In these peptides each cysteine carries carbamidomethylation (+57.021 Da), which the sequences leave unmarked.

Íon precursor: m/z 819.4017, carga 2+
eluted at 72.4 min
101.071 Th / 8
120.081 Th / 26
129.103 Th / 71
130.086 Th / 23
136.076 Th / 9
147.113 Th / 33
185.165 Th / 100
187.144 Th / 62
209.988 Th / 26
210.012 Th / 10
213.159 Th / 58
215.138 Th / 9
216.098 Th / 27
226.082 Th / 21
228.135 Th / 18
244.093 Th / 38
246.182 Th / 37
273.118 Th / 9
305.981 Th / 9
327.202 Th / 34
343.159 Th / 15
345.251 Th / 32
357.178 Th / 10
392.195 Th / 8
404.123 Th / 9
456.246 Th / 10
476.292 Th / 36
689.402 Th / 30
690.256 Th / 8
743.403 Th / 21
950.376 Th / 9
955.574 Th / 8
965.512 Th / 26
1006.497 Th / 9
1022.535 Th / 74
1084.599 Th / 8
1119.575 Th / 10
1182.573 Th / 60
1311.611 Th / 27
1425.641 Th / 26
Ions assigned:
147.11 y1
246.18 y2
345.25 y3
476.29 y4
689.40 y6
965.51 y8
1022.54 y9
1182.57 y10
1311.61 y11
1425.64 y12
213.16 b2
327.20 b3
456.25 b4
129.10 y1-H2O
130.09 y1-NH3
185.17 a2
216.10 int NE-CO
226.08 int NE-H2O
228.14 int LN
244.09 int NE
343.16 int ENV
357.18 int LNE
404.12 int NEC
120.08 immonium F
Best hit: VLNECGFENVMVVK
Confidence in the match: 99%
PTMs: only the fixed ones; Molecular formula: C71H116N18O22S2; Calculated monoisotopic mass: 1636.7953 Da; Precursor error: -3.9 ppm; Share of listed intensity explained: 79%; Bonds covered: 10 of 13; Observed mass: 1636.789 Da; Stretches of unproven order: V1-L2, F7-E8, N9-V10

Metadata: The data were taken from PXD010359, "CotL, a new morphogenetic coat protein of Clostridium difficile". Species of origin: Clostridioides difficile 630. Conditions of this sample: strain: 630; material: spores; extract: total spore proteins, urea 8 M. Proteins were digested with trypsin. The instrument was Q Exactive HF, and the fragmentation method was HCD.